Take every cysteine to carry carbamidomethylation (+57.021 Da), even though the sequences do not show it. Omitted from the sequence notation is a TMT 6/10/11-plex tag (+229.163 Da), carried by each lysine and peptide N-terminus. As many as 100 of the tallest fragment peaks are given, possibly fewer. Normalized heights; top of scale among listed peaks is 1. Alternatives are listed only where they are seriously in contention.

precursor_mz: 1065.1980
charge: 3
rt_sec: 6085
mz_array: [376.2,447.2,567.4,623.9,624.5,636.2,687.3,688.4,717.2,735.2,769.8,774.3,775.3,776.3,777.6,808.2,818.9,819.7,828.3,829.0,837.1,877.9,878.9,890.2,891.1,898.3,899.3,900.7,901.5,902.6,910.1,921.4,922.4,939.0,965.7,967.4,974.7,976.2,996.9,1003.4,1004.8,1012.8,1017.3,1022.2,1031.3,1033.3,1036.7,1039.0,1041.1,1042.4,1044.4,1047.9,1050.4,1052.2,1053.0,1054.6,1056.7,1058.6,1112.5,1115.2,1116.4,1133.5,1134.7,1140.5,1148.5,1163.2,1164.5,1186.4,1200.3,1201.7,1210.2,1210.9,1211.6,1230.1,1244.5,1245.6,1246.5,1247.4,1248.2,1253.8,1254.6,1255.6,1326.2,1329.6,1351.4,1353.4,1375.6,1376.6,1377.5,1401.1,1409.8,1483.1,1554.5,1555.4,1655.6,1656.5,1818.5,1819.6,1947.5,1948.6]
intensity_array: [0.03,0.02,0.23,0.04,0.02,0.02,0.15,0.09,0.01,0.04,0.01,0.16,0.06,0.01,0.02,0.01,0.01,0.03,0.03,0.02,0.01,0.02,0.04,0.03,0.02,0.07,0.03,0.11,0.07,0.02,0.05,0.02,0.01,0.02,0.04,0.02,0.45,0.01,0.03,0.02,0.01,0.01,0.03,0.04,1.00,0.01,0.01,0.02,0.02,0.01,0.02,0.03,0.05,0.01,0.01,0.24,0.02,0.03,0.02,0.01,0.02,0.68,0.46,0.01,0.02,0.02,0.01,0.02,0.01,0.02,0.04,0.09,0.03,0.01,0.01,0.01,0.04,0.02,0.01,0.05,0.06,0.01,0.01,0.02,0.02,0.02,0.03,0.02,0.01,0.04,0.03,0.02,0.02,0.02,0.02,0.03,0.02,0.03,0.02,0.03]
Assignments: 376.2 = y1 +K, 687.3 = y4 +PTI, 774.3 = y5 +S, 1133.5 = y8 +PDF, 567.4 = y8^2, 1246.5 = y9 +I, 623.9 = y9^2, 1375.6 = y10 +E, 1148.5 = y18^2, 636.2 = b4, 735.2 = b5 +V, 898.3 = b6 +Y, 1554.5 = b12, 1655.6 = b13 +T, 828.3 = b13^2, 974.7 = b15^2 +YE, 1031.3 = b16^2 +I, 1210.9 = b19^2 +PDF, 1253.8 = b20^2 +S, 1351.4 = b10-NH3, 900.7 = b14-H2O^2, 775.3 = y5+i, 899.3 = b6+i, 1247.4 = y9+i, 1376.6 = y10+i, 1555.4 = b12+i
Best match: SDGFVYCPVNDATYEIPDFSPTIK 99%
Modifications: only the fixed ones; Calculated monoisotopic mass: 3192.5731 Da; Share of listed intensity explained: 60%; From protein: WD repeat-containing protein 19 (Wdr19, Q3UGF1); Position in protein: 536-559; Species: Mus musculus; Measured neutral mass: 3192.572 Da; Order not fixed by the main ion series: S1-F4, C7-A12, P17-F19, P21-I23

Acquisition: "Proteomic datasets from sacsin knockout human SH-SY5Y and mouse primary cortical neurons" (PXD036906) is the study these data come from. Sample organism: Mus musculus. Digestion was done with trypsin. MS2 fragmentation method: CID. MS2 resolution: low (0.5 m/z tolerance).